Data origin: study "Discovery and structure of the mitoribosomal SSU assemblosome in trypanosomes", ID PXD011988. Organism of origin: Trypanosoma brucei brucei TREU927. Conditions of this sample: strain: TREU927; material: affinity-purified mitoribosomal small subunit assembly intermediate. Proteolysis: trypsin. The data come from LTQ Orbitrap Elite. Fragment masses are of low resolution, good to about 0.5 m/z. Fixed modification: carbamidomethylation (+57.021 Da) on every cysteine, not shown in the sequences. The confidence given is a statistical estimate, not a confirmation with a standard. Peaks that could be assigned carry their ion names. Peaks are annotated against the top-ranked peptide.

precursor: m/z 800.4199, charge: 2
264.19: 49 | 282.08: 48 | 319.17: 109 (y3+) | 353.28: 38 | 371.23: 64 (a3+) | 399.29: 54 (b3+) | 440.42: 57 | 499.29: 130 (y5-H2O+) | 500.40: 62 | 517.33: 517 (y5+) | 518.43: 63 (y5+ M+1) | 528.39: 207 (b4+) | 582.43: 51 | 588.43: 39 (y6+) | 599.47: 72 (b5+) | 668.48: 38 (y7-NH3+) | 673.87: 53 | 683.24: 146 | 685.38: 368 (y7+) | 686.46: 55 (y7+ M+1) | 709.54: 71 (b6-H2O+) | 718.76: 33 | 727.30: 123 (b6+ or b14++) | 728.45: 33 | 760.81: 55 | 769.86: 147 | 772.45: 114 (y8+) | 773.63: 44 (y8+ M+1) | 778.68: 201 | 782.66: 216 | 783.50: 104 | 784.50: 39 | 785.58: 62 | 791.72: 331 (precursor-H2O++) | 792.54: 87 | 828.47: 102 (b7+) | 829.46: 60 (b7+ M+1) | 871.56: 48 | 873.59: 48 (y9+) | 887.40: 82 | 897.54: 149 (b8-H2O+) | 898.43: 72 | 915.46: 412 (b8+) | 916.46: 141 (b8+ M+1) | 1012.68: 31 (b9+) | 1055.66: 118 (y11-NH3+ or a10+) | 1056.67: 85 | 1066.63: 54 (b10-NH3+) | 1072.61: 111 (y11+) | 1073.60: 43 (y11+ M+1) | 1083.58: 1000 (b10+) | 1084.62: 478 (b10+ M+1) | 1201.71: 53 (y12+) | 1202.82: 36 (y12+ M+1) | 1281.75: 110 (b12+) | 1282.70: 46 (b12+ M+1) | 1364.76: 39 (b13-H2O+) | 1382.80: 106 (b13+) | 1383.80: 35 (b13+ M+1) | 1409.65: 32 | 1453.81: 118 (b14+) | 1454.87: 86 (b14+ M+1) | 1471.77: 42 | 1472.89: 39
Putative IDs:
1. RLEEAQTSPAPTTAK - 99%
Chemical formula: C67H114N20O25
Calculated mass: 1598.8264 Da
Mass error: -0.7 ppm
Bonds covered: 11 of 14
From protein: Small ribosomal subunit protein uS5 C-terminal domain-containing protein (Tb10.70.0530, Q38AX6)
Position in protein: 375-389
Precursor neutral mass: 1598.825 Da